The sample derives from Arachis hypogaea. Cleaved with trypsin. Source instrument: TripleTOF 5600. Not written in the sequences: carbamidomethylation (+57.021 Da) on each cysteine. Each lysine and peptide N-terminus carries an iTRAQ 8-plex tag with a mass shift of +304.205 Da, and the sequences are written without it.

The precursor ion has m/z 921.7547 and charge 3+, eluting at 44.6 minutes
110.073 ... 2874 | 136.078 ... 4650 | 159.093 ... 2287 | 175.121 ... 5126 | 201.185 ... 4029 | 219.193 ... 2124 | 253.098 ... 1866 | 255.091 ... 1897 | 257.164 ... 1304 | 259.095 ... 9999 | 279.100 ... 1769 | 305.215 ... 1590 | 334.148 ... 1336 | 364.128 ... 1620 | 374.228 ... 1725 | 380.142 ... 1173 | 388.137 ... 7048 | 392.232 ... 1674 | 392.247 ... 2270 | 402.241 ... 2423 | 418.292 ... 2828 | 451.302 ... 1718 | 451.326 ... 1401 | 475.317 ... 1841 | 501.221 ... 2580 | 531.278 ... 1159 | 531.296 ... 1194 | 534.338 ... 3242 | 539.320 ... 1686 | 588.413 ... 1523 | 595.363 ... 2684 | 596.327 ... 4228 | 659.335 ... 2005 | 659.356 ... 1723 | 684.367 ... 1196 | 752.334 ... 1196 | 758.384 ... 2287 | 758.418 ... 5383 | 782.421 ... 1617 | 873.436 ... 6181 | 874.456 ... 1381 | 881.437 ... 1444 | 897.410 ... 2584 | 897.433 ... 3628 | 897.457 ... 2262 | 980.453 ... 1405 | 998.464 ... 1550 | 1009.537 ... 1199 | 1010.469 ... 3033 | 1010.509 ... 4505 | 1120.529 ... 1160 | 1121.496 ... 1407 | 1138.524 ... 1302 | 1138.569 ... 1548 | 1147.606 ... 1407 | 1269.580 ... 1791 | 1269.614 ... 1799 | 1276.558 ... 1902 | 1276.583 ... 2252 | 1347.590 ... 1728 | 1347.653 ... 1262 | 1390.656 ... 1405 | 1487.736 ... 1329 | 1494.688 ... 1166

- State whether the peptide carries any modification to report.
  No, none.

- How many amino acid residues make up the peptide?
  The peptide is 20 residues long.

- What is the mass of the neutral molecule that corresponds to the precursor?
  2762.242 Da [(m/z − 1.00728) × 3].

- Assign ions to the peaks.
  110.073 [imm. H] | 136.078 [imm. Y] | 159.093 [imm. W] | 175.121 [y1] | 305.215 [tag ion] | 392.247 [b1] | 402.241 [y3] | 531.296 [y4] | 539.320 [b2] | 596.327 [b3] | 659.356 [y5] | 758.418 [y6] | 782.421 [b4] | 873.436 [y7] | 897.433 [b5] | 1010.509 [y8] | 1120.529 [y9-H2O] | 1138.569 [y9] | 1269.614 [y10] | 1276.583 [b8] | 1347.590 [b9] | 1487.736 [y12] | 1494.688 [b10]

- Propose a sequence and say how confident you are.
  1. SFGWDTYDAFMQHDVQELNR - confident